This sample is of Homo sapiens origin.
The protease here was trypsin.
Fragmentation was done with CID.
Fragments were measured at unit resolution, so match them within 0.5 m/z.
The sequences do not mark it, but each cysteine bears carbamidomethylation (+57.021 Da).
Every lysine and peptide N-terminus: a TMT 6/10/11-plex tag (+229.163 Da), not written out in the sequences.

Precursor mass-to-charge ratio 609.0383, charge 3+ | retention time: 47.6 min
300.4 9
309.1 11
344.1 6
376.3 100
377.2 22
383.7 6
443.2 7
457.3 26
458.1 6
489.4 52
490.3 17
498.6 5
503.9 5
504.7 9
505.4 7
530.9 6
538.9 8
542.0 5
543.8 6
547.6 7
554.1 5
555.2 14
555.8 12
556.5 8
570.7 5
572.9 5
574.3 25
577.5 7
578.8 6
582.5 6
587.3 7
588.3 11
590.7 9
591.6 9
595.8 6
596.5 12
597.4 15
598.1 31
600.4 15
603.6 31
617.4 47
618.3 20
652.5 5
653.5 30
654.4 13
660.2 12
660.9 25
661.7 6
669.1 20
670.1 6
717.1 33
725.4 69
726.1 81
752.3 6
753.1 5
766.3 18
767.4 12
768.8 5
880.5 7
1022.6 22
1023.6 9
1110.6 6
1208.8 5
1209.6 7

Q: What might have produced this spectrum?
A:
1. NIPVINDNVQIK 99%

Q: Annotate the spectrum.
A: 344.1 [b1], 376.3 [y1], 377.2 [y1 13C], 457.3 [b2], 458.1 [b2 13C], 489.4 [y2], 490.3 [y2 13C], 555.2 [b8^2], 595.8 [b9-H2O^2], 600.4 [y3-NH3], 617.4 [y3], 618.3 [y3 13C], 653.5 [b4], 654.4 [b4 13C], 660.2 [b10-H2O^2], 669.1 [b10^2], 725.4 [b11^2], 880.5 [b6], 1208.8 [b9]

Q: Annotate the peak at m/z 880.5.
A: The peak at m/z 880.5 is the ion b6, which here means the first 6 residues (NIPVIN), charge 1+.

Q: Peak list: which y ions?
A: y1, y2 and y3.

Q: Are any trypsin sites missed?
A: None were missed.

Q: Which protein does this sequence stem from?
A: Sodium/hydrogen exchanger 9B2 (SLC9B2, Q86UD5), residues 158 to 169.